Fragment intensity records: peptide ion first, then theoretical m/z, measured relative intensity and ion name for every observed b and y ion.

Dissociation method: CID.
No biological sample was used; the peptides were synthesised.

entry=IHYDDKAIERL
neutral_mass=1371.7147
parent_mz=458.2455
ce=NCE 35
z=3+
| Ion m/z | Abundance | label |
| :--- | :--- | :--- |
| 207.610 | 2 | b3^2 |
| 251.150 | 42 | b2 |
| 265.668 | 1 | y4^2 |
| 288.203 | 5 | y2 |
| 301.187 | 5 | y5^2 |
| 365.235 | 14 | y6^2 |
| 386.685 | 6 | b6^2 |
| 414.214 | 14 | b3 |
| 417.246 | 24 | y3 |
| 422.203 | 10 | b7^2 |
| 422.748 | 83 | y7^2 |
| 478.745 | 3 | b8^2 |
| 480.261 | 4 | y8^2 |
| 529.241 | 47 | b4 |
| 530.330 | 39 | y4 |
| 561.793 | 100 | y9^2 |
| 601.367 | 25 | y5 |
| 621.317 | 9 | b10^2 |
| 630.323 | 28 | y10^2 |
| 644.267 | 8 | b5 |
| 772.362 | 8 | b6 |

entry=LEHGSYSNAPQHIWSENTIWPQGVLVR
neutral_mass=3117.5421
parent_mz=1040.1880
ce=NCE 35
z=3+
| Ion m/z | Abundance | label |
| :--- | :--- | :--- |
| 380.193 | 2 | b3 |
| 387.271 | 6 | y3 |
| 437.214 | 1 | b4 |
| 524.246 | 3 | b5 |
| 543.361 | 3 | y5 |
| 661.300 | 7 | b12^2 |
| 671.420 | 3 | y6 |
| 687.310 | 4 | b6 |
| 717.842 | 10 | b13^2 |
| 768.473 | 100 | y7 |
| 774.342 | 2 | b7 |
| 810.881 | 19 | b14^2 |
| 842.944 | 2 | y14^2 |
| 854.397 | 4 | b15^2 |
| 888.385 | 3 | b8 |
| 918.919 | 5 | b16^2 |
| 954.552 | 97 | y8 |
| 959.422 | 52 | b9 |
| 968.015 | 8 | y16^2 |
| 975.940 | 12 | b17^2 |
| 1026.464 | 12 | b18^2 |
| 1032.045 | 3 | y17^2 |
| 1056.474 | 2 | b10 |
| 1067.636 | 18 | y9 |
| 1080.571 | 10 | y18^2 |
| 1083.006 | 63 | b19^2 |
| 1116.090 | 2 | y19^2 |
| 1168.684 | 10 | y10 |
| 1173.111 | 2 | y20^2 |
| 1176.046 | 75 | b20^2 |
| 1184.533 | 6 | b11 |
| 1216.627 | 8 | y21^2 |
| 1282.727 | 11 | y11 |
| 1288.601 | 3 | b22^2 |
| 1298.159 | 2 | y22^2 |
| 1317.112 | 2 | b23^2 |
| 1321.592 | 3 | b12 |
| 1341.675 | 4 | y23^2 |
| 1366.646 | 8 | b24^2 |
| 1370.186 | 4 | y24^2 |
| 1411.769 | 5 | y12 |
| 1423.188 | 3 | b25^2 |
| 1434.676 | 7 | b13 |
| 1472.722 | 11 | b26^2 |
| 1498.801 | 14 | y13 |
| 1620.755 | 2 | b14 |
| 1684.881 | 15 | y14 |
| 1797.965 | 2 | y15 |

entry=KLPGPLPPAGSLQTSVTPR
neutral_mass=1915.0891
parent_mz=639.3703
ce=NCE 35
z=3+
| Ion m/z | Abundance | label |
| :--- | :--- | :--- |
| 242.186 | 7 | b2 |
| 272.172 | 15 | y2 |
| 330.687 | 1 | y6^2 |
| 373.219 | 52 | y3 |
| 394.717 | 8 | y7^2 |
| 436.274 | 3 | b9^2 |
| 451.259 | 5 | y8^2 |
| 464.784 | 1 | b10^2 |
| 472.288 | 27 | y4 |
| 493.313 | 1 | b5 |
| 494.775 | 1 | y9^2 |
| 508.300 | 12 | b11^2 |
| 523.285 | 3 | y10^2 |
| 559.320 | 48 | y5 |
| 564.842 | 55 | b12^2 |
| 606.397 | 33 | b6 |
| 607.330 | 22 | y12^2 |
| 628.872 | 100 | b13^2 |
| 655.857 | 29 | y13^2 |
| 660.367 | 69 | y6 |
| 679.396 | 66 | b14^2 |
| 703.450 | 7 | b7 |
| 712.399 | 4 | y14^2 |
| 722.912 | 37 | b15^2 |
| 760.925 | 4 | y15^2 |
| 772.446 | 86 | b16^2 |
| 788.426 | 53 | y7 |
| 789.436 | 18 | y16^2 |
| 800.503 | 3 | b8 |
| 822.970 | 62 | b17^2 |
| 837.962 | 51 | y17^2 |
| 871.540 | 11 | b9 |
| 894.504 | 3 | y18^2 |
| 901.510 | 5 | y8 |
| 928.561 | 3 | b10 |
| 1015.594 | 14 | b11 |
| 1045.564 | 3 | y10 |
| 1116.601 | 1 | y11 |
| 1128.678 | 15 | b12 |

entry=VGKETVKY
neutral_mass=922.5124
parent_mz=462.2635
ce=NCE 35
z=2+
| Ion m/z | Abundance | label |
| :--- | :--- | :--- |
| 157.097 | 3 | b2 |
| 182.081 | 34 | y1 |
| 258.145 | 2 | b5^2 |
| 285.192 | 8 | b3 |
| 310.176 | 31 | y2 |
| 371.727 | 46 | b7^2 |
| 384.219 | 43 | y6^2 |
| 409.245 | 6 | y3 |
| 412.729 | 62 | y7^2 |
| 414.235 | 18 | b4 |
| 510.292 | 15 | y4 |
| 515.282 | 12 | b5 |
| 614.351 | 100 | b6 |
| 639.335 | 31 | y5 |
| 742.446 | 36 | b7 |
| 767.430 | 8 | y6 |
| 824.451 | 19 | y7 |

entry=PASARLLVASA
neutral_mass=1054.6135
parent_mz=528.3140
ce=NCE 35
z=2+
| Ion m/z | Abundance | label |
| :--- | :--- | :--- |
| 169.097 | 14 | b2 |
| 177.087 | 20 | y2 |
| 242.137 | 5 | b5^2 |
| 248.124 | 17 | y3 |
| 256.129 | 4 | b3 |
| 298.679 | 3 | b6^2 |
| 327.166 | 6 | b4 |
| 347.193 | 16 | y4 |
| 355.221 | 21 | b7^2 |
| 365.235 | 2 | y7^2 |
| 404.756 | 47 | b8^2 |
| 440.274 | 98 | b9^2 |
| 444.269 | 3 | y9^2 |
| 460.277 | 7 | y5 |
| 479.788 | 43 | y10^2 |
| 483.267 | 73 | b5 |
| 573.361 | 10 | y6 |
| 596.352 | 18 | b6 |
| 709.436 | 79 | b7 |
| 729.462 | 5 | y7 |
| 800.499 | 6 | y8 |
| 808.504 | 100 | b8 |
| 879.541 | 63 | b9 |
| 887.531 | 36 | y9 |
| 958.568 | 7 | y10 |
| 966.573 | 2 | b10 |

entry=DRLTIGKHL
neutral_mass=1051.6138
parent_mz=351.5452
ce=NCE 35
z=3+
| Ion m/z | Abundance | label |
| :--- | :--- | :--- |
| 132.102 | 14 | y1 |
| 227.642 | 14 | y4^2 |
| 243.637 | 13 | b4^2 |
| 269.161 | 35 | y2 |
| 272.135 | 8 | b2 |
| 284.184 | 22 | y5^2 |
| 328.690 | 2 | b6^2 |
| 334.708 | 5 | y6^2 |
| 385.219 | 17 | b3 |
| 391.250 | 2 | y7^2 |
| 397.256 | 5 | y3 |
| 454.277 | 100 | y4 |
| 461.267 | 36 | b8^2 |
| 469.301 | 10 | y8^2 |
| 486.267 | 87 | b4 |
| 567.361 | 17 | y5 |
| 599.351 | 5 | b5 |
| 784.468 | 5 | b7 |

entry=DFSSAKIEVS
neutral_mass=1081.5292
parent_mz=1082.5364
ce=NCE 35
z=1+
| Ion m/z | Abundance | label |
| :--- | :--- | :--- |
| 508.204 | 10 | b5 |
| 575.340 | 4 | y5 |
| 636.299 | 6 | b6 |
| 646.377 | 2 | y6 |
| 733.409 | 3 | y7 |
| 749.383 | 48 | b7 |
| 820.441 | 3 | y8 |
| 878.425 | 33 | b8 |
| 967.509 | 13 | y9 |
| 977.494 | 100 | b9 |

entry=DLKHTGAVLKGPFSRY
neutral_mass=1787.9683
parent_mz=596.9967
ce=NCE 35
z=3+
| Ion m/z | Abundance | label |
| :--- | :--- | :--- |
| 182.081 | 4 | y1 |
| 213.111 | 2 | y3^2 |
| 229.118 | 1 | b2 |
| 335.171 | 4 | y5^2 |
| 357.213 | 2 | b3 |
| 363.682 | 5 | y6^2 |
| 411.727 | 3 | b8^2 |
| 425.214 | 4 | y3 |
| 427.730 | 13 | y7^2 |
| 468.269 | 7 | b9^2 |
| 484.272 | 9 | y8^2 |
| 494.272 | 3 | b4 |
| 532.317 | 18 | b10^2 |
| 533.806 | 4 | y9^2 |
| 560.827 | 18 | b11^2 |
| 569.324 | 4 | y10^2 |
| 572.283 | 7 | y4 |
| 609.354 | 2 | b12^2 |
| 648.359 | 28 | y12^2 |
| 652.341 | 1 | b6 |
| 669.336 | 23 | y5 |
| 682.888 | 3 | b13^2 |
| 716.888 | 100 | y13^2 |
| 723.378 | 4 | b7 |
| 726.357 | 75 | y6 |
| 780.936 | 16 | y14^2 |
| 804.454 | 16 | b15^2 |
| 822.447 | 8 | b8 |
| 837.478 | 3 | y15^2 |
| 854.452 | 14 | y7 |
| 935.531 | 20 | b9 |
| 967.536 | 3 | y8 |
| 1063.626 | 2 | b10 |
| 1194.663 | 2 | y11 |

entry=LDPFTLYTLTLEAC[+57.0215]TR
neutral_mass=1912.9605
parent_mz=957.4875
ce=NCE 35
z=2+
| Ion m/z | Abundance | label |
| :--- | :--- | :--- |
| 276.167 | 1 | y2 |
| 436.197 | 12 | y3 |
| 473.239 | 2 | b4 |
| 507.234 | 30 | y4 |
| 574.287 | 6 | b5 |
| 636.277 | 52 | y5 |
| 670.848 | 1 | y11^2 |
| 687.371 | 29 | b6 |
| 749.361 | 32 | y6 |
| 794.906 | 1 | y13^2 |
| 843.432 | 52 | y14^2 |
| 850.409 | 100 | y7 |
| 900.945 | 2 | y15^2 |
| 963.493 | 14 | y8 |
| 1064.541 | 72 | y9 |
| 1165.614 | 14 | b10 |
| 1227.604 | 66 | y10 |
| 1278.698 | 10 | b11 |
| 1340.688 | 15 | y11 |
| 1407.741 | 17 | b12 |
| 1441.736 | 9 | y12 |
| 1478.778 | 9 | b13 |
| 1638.808 | 3 | b14 |
| 1685.857 | 1 | y14 |
| 1739.856 | 1 | b15 |

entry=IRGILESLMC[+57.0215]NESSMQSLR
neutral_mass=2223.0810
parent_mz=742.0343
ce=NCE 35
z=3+
| Ion m/z | Abundance | label |
| :--- | :--- | :--- |
| 252.150 | 2 | y4^2 |
| 270.192 | 6 | b2 |
| 277.195 | 6 | b5^2 |
| 288.203 | 8 | y2 |
| 317.671 | 13 | y5^2 |
| 327.214 | 3 | b3 |
| 361.187 | 3 | y6^2 |
| 375.235 | 37 | y3 |
| 385.232 | 3 | b7^2 |
| 404.703 | 6 | y7^2 |
| 440.298 | 6 | b4 |
| 441.774 | 9 | b8^2 |
| 469.224 | 4 | y8^2 |
| 503.294 | 39 | y4 |
| 507.294 | 12 | b9^2 |
| 526.245 | 12 | y9^2 |
| 553.382 | 14 | b5 |
| 587.310 | 18 | b10^2 |
| 606.261 | 37 | y10^2 |
| 634.334 | 33 | y5 |
| 644.331 | 26 | b11^2 |
| 671.781 | 31 | y11^2 |
| 682.425 | 18 | b6 |
| 708.852 | 100 | b12^2 |
| 721.366 | 63 | y6 |
| 728.323 | 26 | y12^2 |
| 752.368 | 24 | b13^2 |
| 769.457 | 24 | b7 |
| 771.839 | 9 | y13^2 |
| 795.884 | 12 | b14^2 |
| 808.398 | 85 | y7 |
| 836.360 | 10 | y14^2 |
| 861.405 | 25 | b15^2 |
| 882.541 | 53 | b8 |
| 892.902 | 8 | y15^2 |
| 925.434 | 58 | b16^2 |
| 937.441 | 25 | y8 |
| 949.444 | 7 | y16^2 |
| 968.950 | 31 | b17^2 |
| 977.955 | 39 | y17^2 |
| 1013.581 | 51 | b9 |
| 1025.492 | 25 | b18^2 |
| 1051.484 | 30 | y9 |
| 1056.006 | 4 | y18^2 |
| 1173.612 | 8 | b10 |
| 1211.514 | 19 | y10 |
| 1287.655 | 3 | b11 |
| 1342.555 | 8 | y11 |
| 1416.697 | 1 | b12 |

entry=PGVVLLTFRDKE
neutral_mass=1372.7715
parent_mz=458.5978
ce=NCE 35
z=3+
| Ion m/z | Abundance | label |
| :--- | :--- | :--- |
| 148.060 | 7 | y1 |
| 155.081 | 19 | b2 |
| 254.150 | 22 | b3 |
| 276.155 | 9 | y2 |
| 347.680 | 5 | y5^2 |
| 353.218 | 20 | b4 |
| 391.182 | 3 | y3 |
| 398.203 | 25 | y6^2 |
| 466.302 | 24 | b5 |
| 492.305 | 3 | b9^2 |
| 511.287 | 31 | y8^2 |
| 547.283 | 14 | y4 |
| 549.819 | 24 | b10^2 |
| 560.822 | 46 | y9^2 |
| 579.386 | 15 | b6 |
| 610.356 | 46 | y10^2 |
| 613.866 | 32 | b11^2 |
| 638.867 | 100 | y11^2 |
| 680.434 | 2 | b7 |
| 694.352 | 19 | y5 |
| 795.400 | 33 | y6 |
| 908.484 | 12 | y7 |
| 983.604 | 1 | b9 |
| 1021.568 | 4 | y8 |
| 1098.631 | 1 | b10 |

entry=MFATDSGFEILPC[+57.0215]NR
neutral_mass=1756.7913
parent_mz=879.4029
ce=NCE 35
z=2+
| Ion m/z | Abundance | label |
| :--- | :--- | :--- |
| 546.245 | 100 | y4 |
| 566.228 | 3 | b5 |
| 653.260 | 1 | b6 |
| 659.329 | 29 | y5 |
| 704.830 | 1 | y12^2 |
| 740.348 | 2 | y13^2 |
| 772.413 | 8 | y6 |
| 813.883 | 7 | y14^2 |
| 857.350 | 6 | b8 |
| 901.456 | 6 | y7 |
| 986.392 | 5 | b9 |
| 1048.524 | 3 | y8 |
| 1099.476 | 18 | b10 |
| 1105.546 | 5 | y9 |
| 1192.578 | 5 | y10 |
| 1212.561 | 51 | b11 |
| 1307.605 | 2 | y11 |
| 1309.613 | 2 | b12 |
| 1408.653 | 2 | y12 |
| 1583.687 | 2 | b14 |

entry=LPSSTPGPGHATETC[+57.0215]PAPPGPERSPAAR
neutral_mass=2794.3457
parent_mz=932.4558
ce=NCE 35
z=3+
| Ion m/z | Abundance | label |
| :--- | :--- | :--- |
| 486.256 | 2 | b5 |
| 567.804 | 4 | y11^2 |
| 651.849 | 1 | y13^2 |
| 731.865 | 2 | y14^2 |
| 782.388 | 6 | y15^2 |
| 846.910 | 2 | y16^2 |
| 879.909 | 2 | b18^2 |
| 883.474 | 4 | y8 |
| 897.434 | 10 | y17^2 |
| 1001.482 | 4 | y19^2 |
| 1002.500 | 2 | b11 |
| 1078.519 | 10 | y21^2 |
| 1107.029 | 8 | y22^2 |
| 1134.601 | 2 | y11 |
| 1148.045 | 3 | b23^2 |
| 1155.556 | 100 | y23^2 |
| 1206.080 | 6 | y24^2 |
| 1232.591 | 2 | b13 |
| 1249.596 | 7 | y25^2 |
| 1293.112 | 13 | y26^2 |
| 1311.124 | 2 | b27^2 |

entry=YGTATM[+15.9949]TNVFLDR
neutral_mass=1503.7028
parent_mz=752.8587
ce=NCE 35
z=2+
| Ion m/z | Abundance | label |
| :--- | :--- | :--- |
| 221.092 | 2 | b2 |
| 290.146 | 15 | y2 |
| 322.140 | 9 | b3 |
| 393.177 | 5 | b4 |
| 403.230 | 28 | y3 |
| 494.225 | 4 | b5 |
| 506.250 | 2 | y8^2 |
| 550.298 | 100 | y4 |
| 556.774 | 12 | y9^2 |
| 592.292 | 6 | y10^2 |
| 641.260 | 7 | b6 |
| 642.816 | 20 | y11^2 |
| 649.367 | 19 | y5 |
| 671.327 | 7 | y12^2 |
| 742.308 | 2 | b7 |
| 763.410 | 29 | y6 |
| 856.351 | 4 | b8 |
| 864.457 | 59 | y7 |
| 955.419 | 20 | b9 |
| 1011.493 | 49 | y8 |
| 1102.487 | 7 | b10 |
| 1112.541 | 77 | y9 |
| 1183.578 | 22 | y10 |
| 1215.571 | 6 | b11 |
| 1284.625 | 2 | y11 |
| 1330.598 | 8 | b12 |
| 1341.647 | 1 | y12 |